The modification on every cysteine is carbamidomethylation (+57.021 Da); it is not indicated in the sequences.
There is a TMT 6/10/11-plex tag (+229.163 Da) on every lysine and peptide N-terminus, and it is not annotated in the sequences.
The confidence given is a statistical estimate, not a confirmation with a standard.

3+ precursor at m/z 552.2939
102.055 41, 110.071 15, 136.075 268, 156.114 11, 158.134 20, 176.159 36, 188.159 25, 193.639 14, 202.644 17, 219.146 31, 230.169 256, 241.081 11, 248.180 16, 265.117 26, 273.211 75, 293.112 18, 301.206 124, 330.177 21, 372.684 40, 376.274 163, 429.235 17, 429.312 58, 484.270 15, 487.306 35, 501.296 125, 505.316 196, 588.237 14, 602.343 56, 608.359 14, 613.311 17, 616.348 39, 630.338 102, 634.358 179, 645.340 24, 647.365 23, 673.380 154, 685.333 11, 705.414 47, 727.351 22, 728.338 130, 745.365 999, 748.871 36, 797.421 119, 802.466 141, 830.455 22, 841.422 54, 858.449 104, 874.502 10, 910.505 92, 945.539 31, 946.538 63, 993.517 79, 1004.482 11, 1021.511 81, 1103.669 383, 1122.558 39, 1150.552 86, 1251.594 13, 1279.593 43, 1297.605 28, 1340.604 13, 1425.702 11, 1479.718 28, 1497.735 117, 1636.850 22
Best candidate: RDEDIYEEK 99%
Monoisotopic mass: 1653.8616 Da | Precursor mass error: -1.0 ppm | Backbone bonds with an ion: 8 of 8 | Species: Nematostella vectensis | Precursor neutral mass: 1653.860 Da
Peak annotations: 102.055 is immonium E; 136.075 is immonium Y; 193.639 is b(1)(2+); 230.169 is tag ion; 265.117 is YE-CO internal; 293.112 is YE internal; 376.274 is y(1); 484.270 is b(2)-NH3; 487.306 is y(2)-H2O; 501.296 is b(2); 505.316 is y(2); 602.343 is a(3); 613.311 is b(3)-NH3; 616.348 is y(3)-H2O; 630.338 is b(3); 634.358 is y(3); 727.351 is b(4)-H2O; 728.338 is b(4)-NH3; 745.365 is b(4); 797.421 is y(4); 830.455 is a(5); 841.422 is b(5)-NH3; 858.449 is b(5); 910.505 is y(5); 993.517 is a(6); 1004.482 is b(6)-NH3; 1021.511 is b(6); 1122.558 is a(7); 1150.552 is b(7); 1251.594 is y(8)-H2O; 1279.593 is b(8)

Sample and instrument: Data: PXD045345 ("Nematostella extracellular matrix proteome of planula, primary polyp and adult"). The biological source of the sample is Nematostella vectensis. The sample: material: decellularized mesoglea (extracellular matrix). Proteolysis was carried out with trypsin. The measurements were made on Q Exactive.